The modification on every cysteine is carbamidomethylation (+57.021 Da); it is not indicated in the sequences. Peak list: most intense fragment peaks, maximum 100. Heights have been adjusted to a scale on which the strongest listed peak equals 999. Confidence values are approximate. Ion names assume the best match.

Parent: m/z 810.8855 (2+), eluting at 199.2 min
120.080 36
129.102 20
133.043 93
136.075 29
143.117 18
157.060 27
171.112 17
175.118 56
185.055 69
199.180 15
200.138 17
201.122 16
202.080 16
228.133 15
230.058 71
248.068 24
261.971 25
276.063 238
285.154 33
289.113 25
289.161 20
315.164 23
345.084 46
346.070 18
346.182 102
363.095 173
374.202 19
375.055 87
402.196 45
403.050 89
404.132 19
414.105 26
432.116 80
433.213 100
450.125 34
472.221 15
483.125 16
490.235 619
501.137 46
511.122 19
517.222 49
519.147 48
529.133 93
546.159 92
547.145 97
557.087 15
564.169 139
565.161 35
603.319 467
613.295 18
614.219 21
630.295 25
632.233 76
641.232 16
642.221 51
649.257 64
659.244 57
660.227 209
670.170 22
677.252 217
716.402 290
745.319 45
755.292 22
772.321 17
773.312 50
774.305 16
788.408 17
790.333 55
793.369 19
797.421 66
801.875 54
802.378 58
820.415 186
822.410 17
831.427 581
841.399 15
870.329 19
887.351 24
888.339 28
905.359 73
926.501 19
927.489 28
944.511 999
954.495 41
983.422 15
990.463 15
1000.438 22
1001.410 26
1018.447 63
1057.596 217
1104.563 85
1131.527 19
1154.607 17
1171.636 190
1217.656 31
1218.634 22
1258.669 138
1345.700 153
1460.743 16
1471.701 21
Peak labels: a1 (133.043), int. LG-28 (143.117), int. LG (171.112), y1 (175.118), int. NI-28 (200.138), int. SN (202.080), int. NI (228.133), a2 (248.068), b2 (276.063), int. SSN (289.113), y2 (289.161), int. SNI (315.164), b3-18 (345.084), y3 (346.182), b3 (363.095), int. SSNI (402.196), b4-18 (432.116), y4 (433.213), b4 (450.125), y5-18 (472.221), y5 (490.235), b5-18 (546.159), b5-17 (547.145), b5 (564.169), y6 (603.319), a6 (649.257), b6-18 (659.244), b6-17 (660.227), b6 (677.252), y7 (716.402), b7-18 (772.321), b7-17 (773.312), b7 (790.333), p-18^2+ (801.875), p-18^2+ M+1 (802.378), y8 (831.427), b8-18 (887.351), b8-17 (888.339), b8 (905.359), y9-18 (926.501), y9-17 (927.489), y9 (944.511), b9-18 (1000.438), b9-17 (1001.410), b9 (1018.447), y10 (1057.596), b10 (1131.527), y11-17 (1154.607), y11 (1171.636), y12 (1258.669), y13 (1345.700)
Best match: CDSSNILDILGSGNR
Confidence in the match: near certain, 99%
Modifications: only the fixed ones | Error: -0.5 ppm | Backbone bonds with an ion: 13 of 14 | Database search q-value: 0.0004 | Observed mass: 1619.756 Da | Stretches of unproven order: C1-D2

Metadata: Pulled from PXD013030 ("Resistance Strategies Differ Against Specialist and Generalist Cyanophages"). Sample conditions: organism: Synechococcus; treatment: cyanophage infection. The digest was prepared with trypsin. Fragmentation by HCD; spectra measured on Q Exactive.